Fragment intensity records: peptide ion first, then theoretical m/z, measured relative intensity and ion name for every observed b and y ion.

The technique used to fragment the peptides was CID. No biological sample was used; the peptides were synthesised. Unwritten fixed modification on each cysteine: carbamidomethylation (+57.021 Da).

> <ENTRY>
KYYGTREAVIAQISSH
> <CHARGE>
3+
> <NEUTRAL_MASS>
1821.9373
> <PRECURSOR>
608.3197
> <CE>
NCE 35
# m/z, 相対強度, 帰属
228.1181, 1, b3^2+
243.1088, 24, y2
286.1454, 5, y5^2+
292.1656, 17, b2
321.6639, 7, y6^2+
330.1408, 46, y3
378.2060, 8, y7^2+
385.2032, 4, b6^2+
443.2249, 49, y4
449.7245, 11, b7^2+
455.2289, 7, b3
485.2431, 26, b8^2+
512.2504, 13, b4
534.7773, 85, b9^2+
571.2834, 42, y5
591.3193, 65, b10^2+
613.2980, 6, b5
626.8379, 74, b11^2+
642.3206, 127, y6
656.3544, 16, y12^2+
684.8651, 120, y13^2+
690.8671, 116, b12^2+
747.4092, 70, b13^2+
755.4046, 64, y7
766.3968, 507, y14^2+
769.3992, 16, b6
790.9252, 76, b14^2+
834.4412, 100, b15^2+
847.9285, 1000, y15^2+
854.4730, 24, y8
898.4418, 1, b7
925.5101, 8, y9
969.4789, 7, b8
1054.5527, 17, y10
1068.5472, 25, b9
1181.6313, 8, b10
1210.6538, 1, y11
1252.6685, 11, b11
1368.7230, 1, y13
1380.7271, 4, b12
1493.8110, 1, b13

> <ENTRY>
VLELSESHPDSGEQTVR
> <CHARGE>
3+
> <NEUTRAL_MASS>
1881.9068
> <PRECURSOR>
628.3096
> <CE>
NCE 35
# m/z, 相対強度, 帰属
213.1598, 54, b2
252.1505, 1, y4^2+
274.1874, 1, y2
316.6718, 1, y5^2+
342.2024, 35, b3
345.1825, 1, y6^2+
375.2350, 3, y3
388.6985, 2, y7^2+
446.2120, 1, y8^2+
448.2296, 1, b8^2+
455.2864, 23, b4
494.7383, 17, y9^2+
503.2936, 5, y4
542.3184, 8, b5
554.2695, 5, b10^2+
563.2678, 16, y10^2+
597.7855, 2, b11^2+
606.7838, 49, y11^2+
632.3362, 1, y5
671.3051, 40, y12^2+
671.3610, 40, b6
689.3577, 2, y6
690.8175, 3, b13^2+
714.8211, 240, y13^2+
758.3931, 3, b7
771.3632, 261, y14^2+
776.3897, 5, y7
805.3707, 1, b15^2+
835.8845, 1000, y15^2+
854.9048, 1, b16^2+
891.4166, 2, y8
892.4265, 71, y16^2+
895.4520, 7, b8
988.4694, 12, y9
1107.5317, 1, b10
1125.5283, 1, y10
1194.5637, 1, b11
1212.5603, 1, y11
1251.5852, 1, b12
1380.6278, 1, b13

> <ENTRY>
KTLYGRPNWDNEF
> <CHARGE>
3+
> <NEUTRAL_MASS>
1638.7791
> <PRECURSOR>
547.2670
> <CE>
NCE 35
# m/z, 相対強度, 帰属
166.0863, 44, y1
172.1206, 1, b3^2+
230.1499, 1, b2
282.1630, 1, b5^2+
295.1288, 4, y2
343.2340, 1, b3
360.2136, 22, b6^2+
409.1718, 3, y3
465.7614, 14, b8^2+
506.2973, 2, b4
524.1987, 9, y4
539.2410, 1, y8^2+
558.8011, 38, b9^2+
563.3188, 1, b5
567.7518, 1, y9^2+
616.3146, 32, b10^2+
649.2834, 1, y10^2+
673.3360, 45, b11^2+
705.8255, 1, y11^2+
710.2780, 2, y5
719.4199, 1, b6
737.8573, 1000, b12^2+
756.3493, 9, y12^2+
816.4727, 1, b7
824.3210, 1, y6
921.3737, 2, y7
930.5156, 1, b8
1116.5948, 1, b9
1134.4963, 1, y9
1297.5596, 1, y10

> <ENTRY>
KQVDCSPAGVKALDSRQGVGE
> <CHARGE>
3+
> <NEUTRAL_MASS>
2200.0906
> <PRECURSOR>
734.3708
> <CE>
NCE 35
# m/z, 相対強度, 帰属
205.0819, 2, y2
236.1317, 1, b4^2+
257.1608, 26, b2
304.1503, 13, y3
316.1471, 5, b5^2+
323.1694, 16, y6^2+
356.2292, 58, b3
361.1718, 11, y4
408.1895, 13, b7^2+
424.1989, 7, y8^2+
471.2562, 257, b4
472.2187, 102, b9^2+
489.2303, 45, y5
516.2595, 15, y10^2+
521.7529, 37, b10^2+
580.3069, 183, y11^2+
621.3190, 247, b12^2+
629.8411, 44, y12^2+
631.2868, 32, b5
645.3315, 89, y6
658.3519, 87, y13^2+
677.8610, 208, b13^2+
693.8704, 30, y14^2+
718.3188, 125, b6
732.3635, 1, y7
735.3745, 1, b14^2+
742.3968, 125, y15^2+
778.8905, 27, b15^2+
785.9128, 83, y16^2+
815.3716, 17, b7
847.3904, 404, y8
856.9410, 224, b16^2+
865.9282, 923, y17^2+
886.4088, 115, b8
920.9703, 102, b17^2+
923.4416, 490, y18^2+
943.4302, 150, b9
949.4811, 43, b18^2+
960.4745, 370, y9
972.9758, 1000, y19^2+
999.0153, 167, b19^2+
1027.5260, 242, b20^2+
1031.5116, 548, y10
1037.0051, 881, y20^2+
1042.4987, 452, b10
1159.6066, 121, y11
1170.5936, 37, b11
1241.6307, 3, b12
1258.6750, 12, y12
1315.6964, 20, y13
1354.7147, 2, b13
1386.7335, 3, y14
1469.7417, 3, b14
1483.7864, 18, y15
1570.8184, 1, y16
1712.8749, 1, b16
1730.8490, 1, y17
1845.8760, 1, y18